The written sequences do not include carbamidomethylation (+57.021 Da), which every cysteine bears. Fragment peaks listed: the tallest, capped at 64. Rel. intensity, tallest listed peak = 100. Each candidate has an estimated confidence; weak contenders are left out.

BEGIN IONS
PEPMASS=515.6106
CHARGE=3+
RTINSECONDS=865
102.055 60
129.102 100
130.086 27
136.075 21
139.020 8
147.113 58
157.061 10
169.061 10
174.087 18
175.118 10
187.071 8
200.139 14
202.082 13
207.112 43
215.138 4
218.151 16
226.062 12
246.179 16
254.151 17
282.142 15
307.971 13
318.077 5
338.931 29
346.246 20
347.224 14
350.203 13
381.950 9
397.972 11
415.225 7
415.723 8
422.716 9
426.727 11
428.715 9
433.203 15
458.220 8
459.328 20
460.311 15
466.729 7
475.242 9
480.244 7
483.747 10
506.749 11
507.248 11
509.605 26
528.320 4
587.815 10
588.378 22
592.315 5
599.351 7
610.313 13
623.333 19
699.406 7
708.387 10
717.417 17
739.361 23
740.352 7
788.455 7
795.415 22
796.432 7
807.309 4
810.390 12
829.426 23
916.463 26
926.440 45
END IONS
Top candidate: EGIAKEEAEELKAK
Match probability: 99%
Could also be: none in contention
Modifications: none | Molecular formula: C66H113N17O25 | Calculated monoisotopic mass: 1543.8094 Da | Precursor error: +0.4 ppm | Explained intensity: 50% | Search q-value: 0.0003 | Taxon: Bacillus subtilis | Observed mass: 1543.810 Da
Ion assignments:
129.102 y1-H2O
102.055 a1
147.113 y1
130.086 y1-NH3
509.605 p-H2O+++
739.361 b7-H2O
588.378 y5
459.328 y4
346.246 y3
623.333 y11++
717.417 y6
218.151 y2
282.142 b3-H2O
200.139 y2-H2O
350.203 y6-H2O++
610.313 b6-H2O
810.390 b8-H2O
587.815 y10++
169.061 b2-H2O
708.387 y13++
187.071 b2
740.352 b7-NH3
788.455 y7
699.406 y6-H2O

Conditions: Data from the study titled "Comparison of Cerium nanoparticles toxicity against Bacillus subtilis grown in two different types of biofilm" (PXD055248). This sample is of Bacillus subtilis origin. Conditions of this sample: strain: NCIB3610. The proteins had been digested by trypsin. MS/MS acquired on Q Exactive.